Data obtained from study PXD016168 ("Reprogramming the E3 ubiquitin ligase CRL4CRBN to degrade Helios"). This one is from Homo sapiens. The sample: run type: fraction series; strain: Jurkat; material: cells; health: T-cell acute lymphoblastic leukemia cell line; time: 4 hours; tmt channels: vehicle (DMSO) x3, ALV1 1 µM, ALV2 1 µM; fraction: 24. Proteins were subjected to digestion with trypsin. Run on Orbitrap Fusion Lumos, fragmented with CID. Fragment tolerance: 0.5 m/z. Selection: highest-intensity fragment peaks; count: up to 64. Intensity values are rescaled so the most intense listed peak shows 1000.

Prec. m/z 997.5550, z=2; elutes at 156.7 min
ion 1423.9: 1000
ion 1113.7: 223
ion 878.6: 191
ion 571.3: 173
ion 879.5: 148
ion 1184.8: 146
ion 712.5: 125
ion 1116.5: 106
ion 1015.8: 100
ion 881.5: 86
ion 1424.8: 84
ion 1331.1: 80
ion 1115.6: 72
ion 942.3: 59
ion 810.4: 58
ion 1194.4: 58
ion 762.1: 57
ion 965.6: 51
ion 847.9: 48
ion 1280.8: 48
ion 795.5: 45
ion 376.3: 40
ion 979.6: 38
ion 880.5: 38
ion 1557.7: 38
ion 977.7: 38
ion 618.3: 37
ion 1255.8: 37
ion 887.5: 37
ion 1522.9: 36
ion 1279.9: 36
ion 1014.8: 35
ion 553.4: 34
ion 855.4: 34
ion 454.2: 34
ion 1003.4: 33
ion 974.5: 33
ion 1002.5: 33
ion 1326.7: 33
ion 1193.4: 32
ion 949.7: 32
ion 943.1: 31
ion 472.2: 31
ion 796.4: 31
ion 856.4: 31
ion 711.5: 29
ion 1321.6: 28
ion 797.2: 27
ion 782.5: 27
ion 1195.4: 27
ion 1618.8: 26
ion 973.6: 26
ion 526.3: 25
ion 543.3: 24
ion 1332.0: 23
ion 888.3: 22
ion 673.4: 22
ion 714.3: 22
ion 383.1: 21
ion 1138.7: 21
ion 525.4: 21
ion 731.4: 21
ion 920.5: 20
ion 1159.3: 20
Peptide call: EEAAAVPAAAPDDLALLK(tmt), 99%
Mods: a TMT 6/10/11-plex tag on K18 | Elemental formula: C86[13C]4H149N20[15N]O29 | Calculated mass: 1993.0935 Da | Precursor mass error: +1.0 ppm | Share of listed intensity explained: 55% | Bonds covered: 7 of 17 | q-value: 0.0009 | Organism: Homo sapiens | Measured neutral mass: 1993.095 Da
Fragment ions: [(376.3, "y(1)"), (673.4, "y(4)"), (1113.7, "y(8)"), (1184.8, "y(9)"), (1255.8, "y(10)"), (1423.9, "y(12)"), (712.5, "y(12)++"), (1522.9, "y(13)"), (762.1, "y(13)++"), (472.2, "b(5)"), (571.3, "b(6)"), (810.4, "b(9)"), (881.5, "b(10)"), (1321.6, "b(14)"), (1618.8, "b(17)"), (383.1, "b(4)-H2O"), (454.2, "b(5)-H2O"), (553.4, "b(6)-H2O"), (543.3, "a(6)"), (711.5, "a(8)"), (1424.8, "y(12) 13C")]